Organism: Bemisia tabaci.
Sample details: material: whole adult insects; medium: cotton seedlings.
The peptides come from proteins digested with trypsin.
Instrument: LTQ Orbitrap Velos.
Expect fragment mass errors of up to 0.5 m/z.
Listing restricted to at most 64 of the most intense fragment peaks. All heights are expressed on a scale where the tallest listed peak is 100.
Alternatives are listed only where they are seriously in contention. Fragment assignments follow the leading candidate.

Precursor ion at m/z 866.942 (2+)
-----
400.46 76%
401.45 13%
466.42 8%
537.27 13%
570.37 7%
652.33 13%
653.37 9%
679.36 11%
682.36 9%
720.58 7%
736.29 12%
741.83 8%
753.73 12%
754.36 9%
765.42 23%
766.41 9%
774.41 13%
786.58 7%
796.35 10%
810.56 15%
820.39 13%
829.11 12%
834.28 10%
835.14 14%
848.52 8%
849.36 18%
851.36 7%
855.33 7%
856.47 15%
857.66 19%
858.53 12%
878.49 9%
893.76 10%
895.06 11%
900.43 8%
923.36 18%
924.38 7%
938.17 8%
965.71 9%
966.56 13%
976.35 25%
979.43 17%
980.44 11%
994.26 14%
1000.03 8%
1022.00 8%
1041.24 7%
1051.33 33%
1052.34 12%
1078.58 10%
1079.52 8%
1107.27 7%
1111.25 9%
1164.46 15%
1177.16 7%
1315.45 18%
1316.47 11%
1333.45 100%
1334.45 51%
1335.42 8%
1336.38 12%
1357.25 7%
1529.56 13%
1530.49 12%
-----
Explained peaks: y4 = 400.46; y6 +GI = 570.37; y8 +GM(+15.99) = 774.41; y9 +C(+45.99) = 923.36; y10 +A = 994.26; y11 +G = 1051.33; y12 +L = 1164.46; y14 +GD = 1336.38; y16²⁺ +GL = 753.73; b7 = 682.36; b14 = 1333.45; b16 +PV = 1529.56; b14-H2O = 1315.45; b9 or y17²⁺ = 810.56; parent-H2O²⁺ = 857.66; y4 M+1 = 401.45; y9 M+1 = 924.38; y11 M+1 = 1052.34; b14-H2O M+1 = 1316.47; b14 M+1 = 1334.45; b16 M+1 = 1530.49
Suggested sequence: ILGLGDLGAC(+45.99)GM(+15.99)GIPVGK, probability 99%
Formula: C74H129N19O22S3; Calculated mass: 1731.8722 Da; Cleavages seen: 10 of 17; Species: Bemisia tabaci; Stretches of unproven order: G3-L4, G5-D6, G11-M12, G13-I14, P15-V16, G17-K18